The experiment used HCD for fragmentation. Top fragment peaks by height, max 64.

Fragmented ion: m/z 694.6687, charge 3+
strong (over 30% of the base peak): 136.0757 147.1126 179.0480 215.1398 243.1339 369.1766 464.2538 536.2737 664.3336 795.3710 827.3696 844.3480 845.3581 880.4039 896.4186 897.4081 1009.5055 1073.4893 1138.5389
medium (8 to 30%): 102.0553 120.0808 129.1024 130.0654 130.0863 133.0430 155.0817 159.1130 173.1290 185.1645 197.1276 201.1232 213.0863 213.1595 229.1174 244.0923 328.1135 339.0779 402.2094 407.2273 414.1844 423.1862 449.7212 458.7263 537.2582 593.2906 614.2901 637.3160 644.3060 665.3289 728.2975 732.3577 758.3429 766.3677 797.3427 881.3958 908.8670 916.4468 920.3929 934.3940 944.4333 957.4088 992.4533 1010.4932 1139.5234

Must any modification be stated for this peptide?
No, nothing to report.

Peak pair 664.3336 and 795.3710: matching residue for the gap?
Here the gap is 131.0374, a match for methionine (M) with its residue mass of 131.0405.

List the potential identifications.
VSGRDENSVELTMAEGPYK
Confidence: 0.99

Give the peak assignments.
102.0553 [E immonium], 129.1024 [y1-18], 130.0863 [y1-17], 136.0757 [Y immonium], 147.1126 [y1], 155.0817 [internal GP], 159.1130 [a2], 197.1276 [internal LT-18], 201.1232 [internal VE-28], 215.1398 [internal LT], 229.1174 [internal VE], 243.1339 [internal EL], 244.0923 [internal EN], 407.2273 [y3], 414.1844 [b8-18^2+], 423.1862 [b8^2+], 464.2538 [y4], 593.2906 [y5], 644.3060 [b6], 664.3336 [y6], 758.3429 [b7], 795.3710 [y7], 827.3696 [b8-18], 845.3581 [b8], 896.4186 [y8], 916.4468 [a9], 944.4333 [b9], 1009.5055 [y9], 1073.4893 [b10], 1138.5389 [y10]

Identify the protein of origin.
Neutral alpha-glucosidase AB (GANAB, Q14697), residues 130 to 148.

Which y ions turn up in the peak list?
y1, y3, y4, y5, y6, y7, y8, y9 and y10.